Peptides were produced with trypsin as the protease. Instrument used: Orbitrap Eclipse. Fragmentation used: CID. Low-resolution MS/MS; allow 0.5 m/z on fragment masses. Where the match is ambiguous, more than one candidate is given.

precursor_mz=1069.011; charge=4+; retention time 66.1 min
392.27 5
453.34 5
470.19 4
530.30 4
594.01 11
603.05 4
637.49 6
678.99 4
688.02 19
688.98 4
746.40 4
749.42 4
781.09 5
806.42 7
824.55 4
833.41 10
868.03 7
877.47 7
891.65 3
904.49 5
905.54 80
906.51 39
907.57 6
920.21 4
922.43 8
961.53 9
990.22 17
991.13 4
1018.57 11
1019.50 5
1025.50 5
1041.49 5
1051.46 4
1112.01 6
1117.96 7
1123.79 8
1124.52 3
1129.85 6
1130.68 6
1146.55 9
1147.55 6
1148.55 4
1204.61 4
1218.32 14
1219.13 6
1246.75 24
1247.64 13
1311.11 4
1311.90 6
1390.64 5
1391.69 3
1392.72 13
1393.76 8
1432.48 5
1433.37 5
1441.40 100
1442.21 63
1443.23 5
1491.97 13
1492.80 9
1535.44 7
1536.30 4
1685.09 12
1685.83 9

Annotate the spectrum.
530.30 (y4) | 746.40 (y6 +SE) | 833.41 (y7 +S) | 961.53 (y8 +Q) | 1018.57 (y9 +G) | 1146.55 (y10 +Q) | 824.55 (y17++) | 868.03 (y18++ +S) | 990.22 (y20++ +PF) | 1218.32 (y24++) | 1246.75 (y25++ +G) | 1311.11 (y26++ +E) | 1441.40 (y28++ +PY) | 1491.97 (y29++ +T) | 1535.44 (y30++ +S) | 1685.09 (y33++ +PTT) | 392.27 (b1 +[TMTpro]-S) | 749.42 (b4 +PPY) | 806.42 (b5 +G) | 905.54 (b6 +V) | 1204.61 (b9 +PTT) | 877.47 (a6) | 1392.72 (b11 or y27++) | 906.51 (b6 13C) | 1019.50 (y9 13C) | 1147.55 (y10 13C)

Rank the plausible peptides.
[TMTpro]-SPPYGVPTTSTPYEGPTEEPFSSGGGGSVQGQSSEQLNR
Reliability: 0.99